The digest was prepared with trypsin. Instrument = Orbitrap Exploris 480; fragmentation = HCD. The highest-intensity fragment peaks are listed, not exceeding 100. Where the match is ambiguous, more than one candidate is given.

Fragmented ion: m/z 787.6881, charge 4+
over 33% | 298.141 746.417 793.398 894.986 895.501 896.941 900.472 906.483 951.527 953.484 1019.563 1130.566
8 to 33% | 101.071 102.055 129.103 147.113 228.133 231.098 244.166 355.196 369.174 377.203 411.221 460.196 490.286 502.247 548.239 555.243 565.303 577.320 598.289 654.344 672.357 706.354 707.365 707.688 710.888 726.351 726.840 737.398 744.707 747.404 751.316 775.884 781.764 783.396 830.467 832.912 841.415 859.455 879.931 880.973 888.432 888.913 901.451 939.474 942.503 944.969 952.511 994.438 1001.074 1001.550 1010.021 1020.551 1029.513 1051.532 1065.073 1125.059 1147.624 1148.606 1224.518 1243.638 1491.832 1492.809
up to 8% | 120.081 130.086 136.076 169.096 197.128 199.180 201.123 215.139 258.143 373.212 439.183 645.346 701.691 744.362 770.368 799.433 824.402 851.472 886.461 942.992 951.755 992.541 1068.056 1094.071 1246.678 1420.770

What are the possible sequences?
EGLGKKPYLYSAIAPAELVQLISESITEK
Match confidence: 99%

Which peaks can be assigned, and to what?
147.113 → y1 +K
377.203 → y3 +TE
490.286 → y4 +I
577.320 → y5 +S
706.354 → y6 +E
793.398 → y7 +S
906.483 → y8 +I
1019.563 → y9 +L
1147.624 → y10 +Q
1246.678 → y11 +V
654.344 → b12(2+)
1420.770 → b13 +I
710.888 → b13(2+)
1491.832 → b14 +A
746.417 → b14(2+)
830.467 → b16(2+) +PA
894.986 → b17(2+) +E
951.527 → b18(2+) +L
1001.074 → b19(2+) +V
1065.073 → b20(2+) +Q
129.103 → y1-18
130.086 → y1-17
258.143 → y2-18
1001.550 → y9-18
565.303 → y10-18(2+)
645.346 → b12-18(2+)
737.398 → b14-18(2+)
886.461 → b17-17(2+)
942.503 → b18-18(2+)
942.992 → b18-17(2+)
992.541 → b19-17(2+)
1492.809 → b28-17(2+)
102.055 → a1
228.133 → GLG internal
298.141 → PAE internal
369.174 → APAE internal
411.221 → PAEL internal
101.071 → Imm-Q
136.076 → Imm-Y

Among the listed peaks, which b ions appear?
b12, b13, b14, b16, b17, b18, b19 and b20.

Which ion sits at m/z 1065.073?
m/z 1065.073 is assigned as b20(2+), that is, the first 20 residues (EGLGKKPYLYSAIAPAELVQ), charge 2+.

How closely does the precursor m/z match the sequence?
Calc. m/z 787.6851, error +3.7 ppm.

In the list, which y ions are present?
y1, y3, y4, y5, y6, y7, y8, y9, y10 and y11.